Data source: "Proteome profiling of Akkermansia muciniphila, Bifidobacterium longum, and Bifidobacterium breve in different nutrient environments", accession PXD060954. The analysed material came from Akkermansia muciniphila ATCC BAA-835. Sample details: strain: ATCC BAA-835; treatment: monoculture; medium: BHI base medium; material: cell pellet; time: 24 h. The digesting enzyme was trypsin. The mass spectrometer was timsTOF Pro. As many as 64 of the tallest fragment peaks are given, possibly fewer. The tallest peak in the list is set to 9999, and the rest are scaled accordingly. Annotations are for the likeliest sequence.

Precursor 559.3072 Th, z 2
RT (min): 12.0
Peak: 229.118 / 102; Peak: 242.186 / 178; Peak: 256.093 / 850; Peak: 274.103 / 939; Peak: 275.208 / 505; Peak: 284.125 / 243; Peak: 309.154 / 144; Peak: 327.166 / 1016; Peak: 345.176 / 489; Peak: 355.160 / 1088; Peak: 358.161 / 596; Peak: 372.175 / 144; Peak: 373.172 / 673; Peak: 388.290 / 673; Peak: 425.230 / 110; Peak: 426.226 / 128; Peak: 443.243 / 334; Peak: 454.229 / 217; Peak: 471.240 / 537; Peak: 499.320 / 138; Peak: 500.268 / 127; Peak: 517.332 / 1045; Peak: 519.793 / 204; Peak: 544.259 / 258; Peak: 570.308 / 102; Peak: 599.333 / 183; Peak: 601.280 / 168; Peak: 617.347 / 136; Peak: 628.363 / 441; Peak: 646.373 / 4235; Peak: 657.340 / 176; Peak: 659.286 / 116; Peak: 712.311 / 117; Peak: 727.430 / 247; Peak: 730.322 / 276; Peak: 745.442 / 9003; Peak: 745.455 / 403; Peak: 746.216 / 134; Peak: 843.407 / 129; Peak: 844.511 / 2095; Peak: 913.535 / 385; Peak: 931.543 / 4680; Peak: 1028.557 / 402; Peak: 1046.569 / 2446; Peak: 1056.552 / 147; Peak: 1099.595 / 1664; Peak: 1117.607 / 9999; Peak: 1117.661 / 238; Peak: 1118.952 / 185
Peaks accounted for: 275.208 y2 +KK, 388.290 y3 +L, 517.332 y4 +E, 646.373 y5 +E, 745.442 y6 +V, 844.511 y7 +V, 931.543 y8 +S, 1046.569 y9 +D, 274.103 b3 +ADS, 373.172 b4 +V, 601.280 b6 +VE, 730.322 b7 +E, 843.407 b8 +L, 499.320 y4-H2O, 628.363 y5-H2O, 727.430 y6-H2O, 913.535 y8-H2O, 1028.557 y9-H2O, 256.093 b3-H2O, 355.160 b4-H2O, 454.229 b5-H2O, 712.311 b7-H2O, 345.176 a4, 1117.607 p, 229.118 int(VE), 242.186 int(LK), 358.161 int(VEE), 372.175 int(EEL), 471.240 int(VEEL), 500.268 int(EELK)
Ranking:
#1 ADSVVEELKK | 99%
PTMs: none | Formula: C48H84N12O18 | Monoisotopic mass: 1116.6027 Da | Precursor error: -2.5 ppm | Species: Akkermansia muciniphila | Measured neutral mass: 1116.600 Da | Peptide ends: one end was not made by the enzyme | Order not shown by the fragments: none